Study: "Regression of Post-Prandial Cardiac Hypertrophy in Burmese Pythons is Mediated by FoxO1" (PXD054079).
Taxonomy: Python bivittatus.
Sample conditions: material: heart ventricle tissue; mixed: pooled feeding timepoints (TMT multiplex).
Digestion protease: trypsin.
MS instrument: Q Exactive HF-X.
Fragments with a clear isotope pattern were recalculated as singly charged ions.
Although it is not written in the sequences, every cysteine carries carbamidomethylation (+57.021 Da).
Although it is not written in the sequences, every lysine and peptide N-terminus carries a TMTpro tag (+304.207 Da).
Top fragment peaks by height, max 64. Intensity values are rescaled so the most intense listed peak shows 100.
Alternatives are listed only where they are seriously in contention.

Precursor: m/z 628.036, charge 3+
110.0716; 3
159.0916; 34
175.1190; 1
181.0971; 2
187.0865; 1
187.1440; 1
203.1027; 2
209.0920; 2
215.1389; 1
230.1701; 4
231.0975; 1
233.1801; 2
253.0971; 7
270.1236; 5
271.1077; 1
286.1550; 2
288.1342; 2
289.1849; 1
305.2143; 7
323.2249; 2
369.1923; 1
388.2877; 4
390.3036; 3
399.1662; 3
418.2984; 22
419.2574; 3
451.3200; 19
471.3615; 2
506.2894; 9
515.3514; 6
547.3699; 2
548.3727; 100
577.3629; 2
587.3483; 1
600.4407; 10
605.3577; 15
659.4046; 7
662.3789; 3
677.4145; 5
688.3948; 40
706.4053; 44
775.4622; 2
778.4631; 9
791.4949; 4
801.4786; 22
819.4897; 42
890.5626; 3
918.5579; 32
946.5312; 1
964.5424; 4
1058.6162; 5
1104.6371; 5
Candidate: NSVTLVWTEPK
Posterior probability: 0.99
Modified residues: only the fixed ones
Chemical formula: C74[13C]14H142N16[15N]4O24
Calculated mass: 1881.0857 Da
Explained intensity: 83%
Bond coverage: 10 of 10
Protein match: Titin (TTN, A0A9F5I8Y1)
Protein positions: 19582-19592
Marked peaks:
mz,ion
159.0916,imm. W
187.1440,internal TL-CO
203.1027,internal TE-CO
215.1389,internal TL
231.0975,internal TE
270.1236,internal WT-H2O
286.1550,internal VW
288.1342,internal WT
305.2143,intact tag
419.2574,b1
451.3200,y1
506.2894,b2
548.3727,y2
577.3629,a3
587.3483,b3-H2O
605.3577,b3
659.4046,y3-H2O
677.4145,y3
688.3948,b4-H2O
706.4053,b4
778.4631,y4
791.4949,a5
801.4786,b5-H2O
819.4897,b5
890.5626,a6
918.5579,b6
946.5312,y5-H2O
964.5424,y5
1104.6371,b7